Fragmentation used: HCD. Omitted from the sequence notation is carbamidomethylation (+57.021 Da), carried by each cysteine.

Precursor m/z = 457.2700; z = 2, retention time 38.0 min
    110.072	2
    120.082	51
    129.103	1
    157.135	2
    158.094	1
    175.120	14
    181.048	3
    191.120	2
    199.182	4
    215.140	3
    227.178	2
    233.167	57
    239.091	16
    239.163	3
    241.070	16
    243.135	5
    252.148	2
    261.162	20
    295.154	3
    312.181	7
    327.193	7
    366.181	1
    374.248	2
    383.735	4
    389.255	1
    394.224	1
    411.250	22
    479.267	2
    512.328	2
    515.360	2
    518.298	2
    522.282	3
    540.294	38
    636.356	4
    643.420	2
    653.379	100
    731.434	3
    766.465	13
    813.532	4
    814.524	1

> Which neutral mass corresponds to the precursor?
Taking the proton mass 1.00728 off the m/z and then multiplying by 2 gives 912.525 Da.

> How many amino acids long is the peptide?
7 amino acid residues.

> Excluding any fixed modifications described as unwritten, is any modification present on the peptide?
The answer is no.

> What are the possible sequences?
FLLEVHR
Assignment confidence: almost certain, 99%

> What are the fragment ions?
110.072 = Imm-H | 120.082 = Imm-F | 158.094 = y_1-NH3 | 175.120 = y_1 | 199.182 = int. LL-CO | 215.140 = int. LE-CO | 227.178 = int. LL | 233.167 = a_2 | 243.135 = int. LE | 261.162 = b_2 | 295.154 = y_2-NH3 | 312.181 = y_2 | 327.193 = y_5²⁺ | 366.181 = int. EVH | 374.248 = b_3 | 383.735 = y_6²⁺ | 394.224 = y_3-NH3 | 411.250 = y_3 | 479.267 = int. LEVH | 522.282 = y_4-H2O | 540.294 = y_4 | 636.356 = y_5-NH3 | 653.379 = y_5 | 766.465 = y_6

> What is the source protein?
Centrosomal protein of 76 kDa (CEP76, Q8TAP6), residues 164 to 170.

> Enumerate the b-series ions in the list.
b2 and b3.

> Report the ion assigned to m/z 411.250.
The peak at m/z 411.250 comes from y_3, that is, the last 3 residues (VHR), charge 1+.